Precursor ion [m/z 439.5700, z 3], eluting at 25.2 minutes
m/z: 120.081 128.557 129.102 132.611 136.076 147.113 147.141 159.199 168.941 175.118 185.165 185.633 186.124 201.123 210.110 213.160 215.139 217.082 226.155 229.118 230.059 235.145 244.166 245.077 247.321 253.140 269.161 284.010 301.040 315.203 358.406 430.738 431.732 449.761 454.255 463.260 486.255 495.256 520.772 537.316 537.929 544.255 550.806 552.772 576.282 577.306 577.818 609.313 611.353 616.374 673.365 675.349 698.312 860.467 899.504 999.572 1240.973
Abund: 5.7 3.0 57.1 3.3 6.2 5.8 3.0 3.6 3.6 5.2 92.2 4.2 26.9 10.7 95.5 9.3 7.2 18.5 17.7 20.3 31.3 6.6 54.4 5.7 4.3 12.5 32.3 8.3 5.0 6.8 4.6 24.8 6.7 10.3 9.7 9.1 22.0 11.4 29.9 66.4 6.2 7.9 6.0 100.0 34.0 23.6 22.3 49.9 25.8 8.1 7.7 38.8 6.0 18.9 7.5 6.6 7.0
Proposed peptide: VLDEGKVNM[+15.9949]APK
Probability correct: 99%
Also possible: -
Mods: oxidation on M9; Chemical formula: C56H97N15O19S; Calculated monoisotopic mass: 1315.6806 Da; Precursor error: +5.8 ppm; Cleavages seen: 9 of 11; Source protein: Transport and Golgi organization protein 1 homolog (MIA3, Q5JRA6); Residues: 1749-1760; Protein's organism: Homo sapiens; Residues the ladder does not order: G5-K6, N8-M9
Peak annotations: y1 147.113, y2 244.166, y3 315.203, y5 576.282, y6 675.349, y8 860.467, y8++ 430.738, y9++ 495.256, y10++ 552.772, y11++ 609.313, b2 213.160, y1-H2O 129.102, y2-H2O 226.155, y6-CH4SO 611.353, y9-CH4SO++ 463.260, y9-H2O++ 486.255, y10-CH4SO++ 520.772, y10-NH3++ 544.255, a2 185.165, int. GK 186.124, int. LD-CO 201.123, int. DE-CO 217.082, int. LD 229.118, int. DE 245.077

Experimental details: Species: Homo sapiens. The proteins had been digested by trypsin. MS2 fragmentation method: HCD.